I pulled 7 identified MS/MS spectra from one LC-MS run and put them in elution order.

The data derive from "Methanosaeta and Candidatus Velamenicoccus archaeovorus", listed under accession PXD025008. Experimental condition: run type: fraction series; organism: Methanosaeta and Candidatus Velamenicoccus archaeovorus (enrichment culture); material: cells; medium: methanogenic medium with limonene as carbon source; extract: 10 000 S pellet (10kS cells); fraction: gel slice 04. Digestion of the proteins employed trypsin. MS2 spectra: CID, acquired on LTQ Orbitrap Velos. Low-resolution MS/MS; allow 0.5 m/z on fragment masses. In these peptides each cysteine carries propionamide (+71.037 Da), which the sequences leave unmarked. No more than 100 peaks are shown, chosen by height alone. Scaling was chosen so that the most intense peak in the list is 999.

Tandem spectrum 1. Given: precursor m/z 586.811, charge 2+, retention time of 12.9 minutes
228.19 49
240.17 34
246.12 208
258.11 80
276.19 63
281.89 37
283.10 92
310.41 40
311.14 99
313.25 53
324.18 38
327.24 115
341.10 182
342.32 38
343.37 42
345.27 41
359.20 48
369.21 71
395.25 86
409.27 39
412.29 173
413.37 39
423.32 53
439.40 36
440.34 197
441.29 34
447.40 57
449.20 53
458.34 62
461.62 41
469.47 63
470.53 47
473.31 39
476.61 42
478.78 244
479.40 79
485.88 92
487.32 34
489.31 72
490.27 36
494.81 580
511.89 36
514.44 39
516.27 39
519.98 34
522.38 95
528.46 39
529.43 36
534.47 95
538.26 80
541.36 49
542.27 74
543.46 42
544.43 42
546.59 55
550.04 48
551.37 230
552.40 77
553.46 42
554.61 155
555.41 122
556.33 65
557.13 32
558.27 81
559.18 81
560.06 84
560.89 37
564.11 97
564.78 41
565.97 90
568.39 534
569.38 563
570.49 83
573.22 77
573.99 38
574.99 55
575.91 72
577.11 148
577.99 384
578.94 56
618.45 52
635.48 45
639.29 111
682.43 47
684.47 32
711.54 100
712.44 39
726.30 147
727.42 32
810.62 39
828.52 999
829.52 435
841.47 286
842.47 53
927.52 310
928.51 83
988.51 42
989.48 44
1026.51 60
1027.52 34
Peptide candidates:
- SEKPIEQDVK, probability 0.99
Order not shown by the fragments: S1-E2, P4-I5, Q7-D8
Assignments: 828.52 y7, 829.52 y7 iso1, 577.99 parent-18^2, 927.52 b8, 478.78 y8^2, 246.12 y2, 327.24 b3-18, 928.51 b8 iso1, 538.26 b5-17, 489.31 y4, 1026.51 b9, 618.45 y5, 228.19 y2-18, 345.27 b3, 1027.52 b9 iso1, 684.47 b6

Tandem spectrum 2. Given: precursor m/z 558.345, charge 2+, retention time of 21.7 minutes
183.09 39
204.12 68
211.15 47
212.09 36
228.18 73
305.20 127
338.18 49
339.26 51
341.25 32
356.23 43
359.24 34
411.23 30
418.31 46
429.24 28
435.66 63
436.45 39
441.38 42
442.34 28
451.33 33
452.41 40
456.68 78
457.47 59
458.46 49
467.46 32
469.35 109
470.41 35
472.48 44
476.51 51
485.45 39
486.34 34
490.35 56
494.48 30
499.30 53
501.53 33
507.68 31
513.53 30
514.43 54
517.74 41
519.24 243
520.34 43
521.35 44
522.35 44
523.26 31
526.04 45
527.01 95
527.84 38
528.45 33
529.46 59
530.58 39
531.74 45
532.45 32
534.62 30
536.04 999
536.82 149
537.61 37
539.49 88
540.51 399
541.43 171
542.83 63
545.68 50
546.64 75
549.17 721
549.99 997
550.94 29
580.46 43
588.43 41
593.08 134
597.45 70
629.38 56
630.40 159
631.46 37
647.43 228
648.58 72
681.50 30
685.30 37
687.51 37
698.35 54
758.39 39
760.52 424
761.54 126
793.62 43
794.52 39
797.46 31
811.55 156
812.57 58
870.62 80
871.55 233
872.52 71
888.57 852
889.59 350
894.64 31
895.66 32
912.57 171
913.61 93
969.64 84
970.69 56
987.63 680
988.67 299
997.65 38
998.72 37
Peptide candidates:
- KVQIQTLTGK, probability 0.99
Order not shown by the fragments: none
Assignments: 888.57 y8, 549.17 parent-18^2, 987.63 y9, 760.52 y7, 889.59 y8 iso1, 988.67 y9 iso1, 519.24 y5, 871.55 y8-17, 647.43 y6, 912.57 b8, 630.40 y6-17, 811.55 b7, 305.20 y3, 761.54 y7 iso1, 469.35 b4, 913.61 b8 iso1, 969.64 b9, 870.62 y8-18, 228.18 b2, 648.58 y6 iso1, 872.52 y8-17 iso1, 597.45 b5, 204.12 y2, 812.57 b7 iso1, 629.38 y6-18, 339.26 b3-17, 338.18 b3-18, 211.15 b2-17, 418.31 y4, 356.23 b3, 793.62 b7-18, 580.46 b5-17, 520.34 y5 iso1, 441.38 a4, 452.41 b4-17, 631.46 y6-17 iso1, 470.41 b4 iso1, 451.33 b4-18, 895.66 b8-17, 894.64 b8-18, 681.50 b6-17

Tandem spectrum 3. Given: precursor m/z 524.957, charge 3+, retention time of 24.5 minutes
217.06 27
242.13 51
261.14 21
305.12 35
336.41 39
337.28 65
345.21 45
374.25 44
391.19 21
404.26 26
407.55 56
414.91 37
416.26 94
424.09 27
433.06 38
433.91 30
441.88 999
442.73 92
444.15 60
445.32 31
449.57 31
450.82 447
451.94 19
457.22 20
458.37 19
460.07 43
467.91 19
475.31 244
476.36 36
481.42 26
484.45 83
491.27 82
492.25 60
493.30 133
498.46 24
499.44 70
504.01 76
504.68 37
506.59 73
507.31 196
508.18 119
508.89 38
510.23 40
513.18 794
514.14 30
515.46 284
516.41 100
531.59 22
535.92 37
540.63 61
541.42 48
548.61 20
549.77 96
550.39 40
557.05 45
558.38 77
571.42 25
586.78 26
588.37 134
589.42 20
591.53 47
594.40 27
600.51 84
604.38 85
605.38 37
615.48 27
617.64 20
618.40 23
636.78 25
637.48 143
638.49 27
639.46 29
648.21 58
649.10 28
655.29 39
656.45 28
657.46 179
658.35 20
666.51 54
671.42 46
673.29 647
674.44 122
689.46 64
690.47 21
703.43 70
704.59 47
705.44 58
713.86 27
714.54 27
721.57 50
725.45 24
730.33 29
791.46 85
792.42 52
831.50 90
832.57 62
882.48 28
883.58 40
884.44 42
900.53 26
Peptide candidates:
- LKNTTDPNTLTINK, probability 0.99
Order not shown by the fragments: L1-K2, N3-T5, P7-N8, N13-K14
Assignments: 441.88 y8-18^2, 673.29 b6, 450.82 y8^2, 475.31 y4, 588.37 y5, 493.30 b9^2, 674.44 b6 iso1, 549.77 b10^2 or y10-18^2, 600.51 b11^2 or y11-18^2, 484.45 b9-18^2, 558.38 b5, 689.46 y6, 242.13 b2, 374.25 y3, 884.44 b8, 476.36 y4 iso1, 900.53 y8, 261.14 y2, 690.47 y6 iso1, 589.42 y5 iso1

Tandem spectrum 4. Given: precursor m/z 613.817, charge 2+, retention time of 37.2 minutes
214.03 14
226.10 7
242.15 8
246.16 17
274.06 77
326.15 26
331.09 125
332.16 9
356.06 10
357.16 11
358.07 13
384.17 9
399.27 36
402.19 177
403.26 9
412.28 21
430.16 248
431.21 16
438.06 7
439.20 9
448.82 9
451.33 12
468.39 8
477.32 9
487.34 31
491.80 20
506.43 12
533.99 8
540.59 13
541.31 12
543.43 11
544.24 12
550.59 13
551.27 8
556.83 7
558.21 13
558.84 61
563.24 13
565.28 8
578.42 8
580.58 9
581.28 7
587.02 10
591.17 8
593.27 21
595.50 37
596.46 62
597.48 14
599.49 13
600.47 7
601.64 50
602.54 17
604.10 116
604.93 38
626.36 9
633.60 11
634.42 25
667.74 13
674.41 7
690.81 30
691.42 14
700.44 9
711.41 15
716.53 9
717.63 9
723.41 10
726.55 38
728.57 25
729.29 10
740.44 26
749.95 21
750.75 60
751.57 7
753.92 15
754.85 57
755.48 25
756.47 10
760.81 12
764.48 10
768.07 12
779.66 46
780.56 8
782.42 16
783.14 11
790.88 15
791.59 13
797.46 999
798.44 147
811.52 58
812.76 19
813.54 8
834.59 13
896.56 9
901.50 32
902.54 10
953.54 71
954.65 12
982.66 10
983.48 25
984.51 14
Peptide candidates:
- SWGVPVNPQSR, probability 0.99
Order not shown by the fragments: S1-W2, P5-N7, P8-R11
Assignments: 797.46 y7, 430.16 b4, 402.19 a4, 798.44 y7 iso1, 331.09 b3, 274.06 b2, 953.54 y9, 399.27 y7^2, 487.34 y4, 740.44 b7, 412.28 b4-18, 431.21 b4 iso1, 954.65 y9 iso1

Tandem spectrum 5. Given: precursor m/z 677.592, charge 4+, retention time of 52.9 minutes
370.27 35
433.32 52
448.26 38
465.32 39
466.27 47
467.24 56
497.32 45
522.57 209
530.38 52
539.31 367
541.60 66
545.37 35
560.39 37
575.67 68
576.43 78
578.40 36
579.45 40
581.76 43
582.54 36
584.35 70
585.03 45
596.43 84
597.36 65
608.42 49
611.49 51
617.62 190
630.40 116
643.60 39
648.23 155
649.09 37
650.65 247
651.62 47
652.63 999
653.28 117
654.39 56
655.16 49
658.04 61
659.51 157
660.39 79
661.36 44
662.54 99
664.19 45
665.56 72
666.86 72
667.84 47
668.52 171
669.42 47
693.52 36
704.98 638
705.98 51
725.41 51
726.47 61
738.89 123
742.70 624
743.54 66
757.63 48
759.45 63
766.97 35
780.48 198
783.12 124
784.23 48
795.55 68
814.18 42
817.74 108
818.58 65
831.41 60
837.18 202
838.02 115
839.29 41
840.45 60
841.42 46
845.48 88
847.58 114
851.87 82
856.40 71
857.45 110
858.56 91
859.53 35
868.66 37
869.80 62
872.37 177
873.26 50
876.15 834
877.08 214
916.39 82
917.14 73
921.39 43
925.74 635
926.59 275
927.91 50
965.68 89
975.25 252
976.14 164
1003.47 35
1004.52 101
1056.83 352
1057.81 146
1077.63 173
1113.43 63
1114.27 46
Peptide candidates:
- TPGNLIYVVGETRPELGGSHYYER, probability 0.99
Order not shown by the fragments: T1-N4, T12-H20, Y22-R24
Assignments: 876.15 y15^2, 704.98 y18^3, 925.74 y16^2, 742.70 y19^3, 1056.83 y18^2, 975.25 y17^2, 650.65 y17^3, 522.57 y13^3, 617.62 y16^3, 783.12 y13^2, 630.40 y4, 847.58 y14^2, 596.43 b6, 759.45 b7, 467.24 y3, 370.27 b4

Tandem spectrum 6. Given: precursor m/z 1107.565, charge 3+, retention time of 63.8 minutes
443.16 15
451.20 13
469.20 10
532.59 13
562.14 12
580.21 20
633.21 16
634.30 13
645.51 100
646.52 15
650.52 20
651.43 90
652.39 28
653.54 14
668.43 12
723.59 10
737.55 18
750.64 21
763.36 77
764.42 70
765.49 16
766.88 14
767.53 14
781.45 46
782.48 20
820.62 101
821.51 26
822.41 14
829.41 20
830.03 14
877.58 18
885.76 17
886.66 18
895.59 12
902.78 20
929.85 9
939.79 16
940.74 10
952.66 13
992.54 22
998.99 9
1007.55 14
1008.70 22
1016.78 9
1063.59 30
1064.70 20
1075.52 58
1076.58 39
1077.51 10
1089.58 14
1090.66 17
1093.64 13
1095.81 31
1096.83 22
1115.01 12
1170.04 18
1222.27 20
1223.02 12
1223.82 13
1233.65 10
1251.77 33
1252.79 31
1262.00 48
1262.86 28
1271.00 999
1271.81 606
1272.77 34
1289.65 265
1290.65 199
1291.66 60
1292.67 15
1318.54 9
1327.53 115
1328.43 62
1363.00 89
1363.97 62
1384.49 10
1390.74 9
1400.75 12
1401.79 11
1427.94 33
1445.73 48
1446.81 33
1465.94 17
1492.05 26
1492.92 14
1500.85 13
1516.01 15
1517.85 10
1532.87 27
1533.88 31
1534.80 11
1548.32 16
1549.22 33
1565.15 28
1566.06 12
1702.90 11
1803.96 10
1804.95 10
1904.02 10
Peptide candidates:
- QPIEEALPSQPVEVTGLSGVPEAGDHFYVVR, probability 0.99
Order not shown by the fragments: Q1-I3, P8-L17, G19-E22, G24-D25, H26-R31
Assignments: 1271.00 y24^2, 1289.65 y11 or b12, 1327.53 y25^2, 820.62 y6, 645.51 y11^2 or b12^2, 651.43 b6-17, 1363.00 y26^2, 763.36 b7-18, 1075.52 b10-18, 1445.73 y13, 781.45 b7, 1446.81 y13 iso1, 1533.88 y14 iso1, 1063.59 y9, 652.39 b6-17 iso1, 1532.87 y14, 821.51 y6 iso1, 1492.05 y28^2, 992.54 y8, 580.21 b5-17, 829.41 b16-18^2, 1064.70 y9 iso1, 782.48 b7 iso1

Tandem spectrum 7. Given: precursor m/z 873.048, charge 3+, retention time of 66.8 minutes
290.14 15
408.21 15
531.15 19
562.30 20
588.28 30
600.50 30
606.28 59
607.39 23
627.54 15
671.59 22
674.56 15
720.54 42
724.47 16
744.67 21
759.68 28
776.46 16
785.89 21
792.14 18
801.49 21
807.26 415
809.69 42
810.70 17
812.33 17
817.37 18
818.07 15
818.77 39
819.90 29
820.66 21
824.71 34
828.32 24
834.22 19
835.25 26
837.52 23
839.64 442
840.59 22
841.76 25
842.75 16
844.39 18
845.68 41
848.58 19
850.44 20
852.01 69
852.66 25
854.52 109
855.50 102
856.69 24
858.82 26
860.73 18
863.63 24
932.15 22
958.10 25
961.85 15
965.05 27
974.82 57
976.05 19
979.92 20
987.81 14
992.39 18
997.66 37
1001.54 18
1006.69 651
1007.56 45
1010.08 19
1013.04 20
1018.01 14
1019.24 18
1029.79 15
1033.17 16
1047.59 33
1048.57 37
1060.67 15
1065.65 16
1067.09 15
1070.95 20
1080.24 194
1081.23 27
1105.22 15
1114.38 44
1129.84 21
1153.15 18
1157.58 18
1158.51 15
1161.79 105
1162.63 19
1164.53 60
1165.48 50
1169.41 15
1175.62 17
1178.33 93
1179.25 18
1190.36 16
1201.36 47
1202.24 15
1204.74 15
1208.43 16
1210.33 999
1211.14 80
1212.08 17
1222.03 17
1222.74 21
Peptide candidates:
- TPPYFPYLSGFTAQDDQHM(+15.99)DDR, probability 0.99
Order not shown by the fragments: Y7-Q14, D15-Q17, H18-D20, D21-R22
Assignments: 1210.33 y20^2, 1006.69 y17^2, 839.64 y21^3, 807.26 y20^3, 1080.24 y18^2, 1161.79 y19^2, 1164.53 b20^2, 606.28 b5, 1048.57 b9-18, 965.05 b17^2, 958.10 y16^2, 607.39 b5 iso1, 785.89 b14^2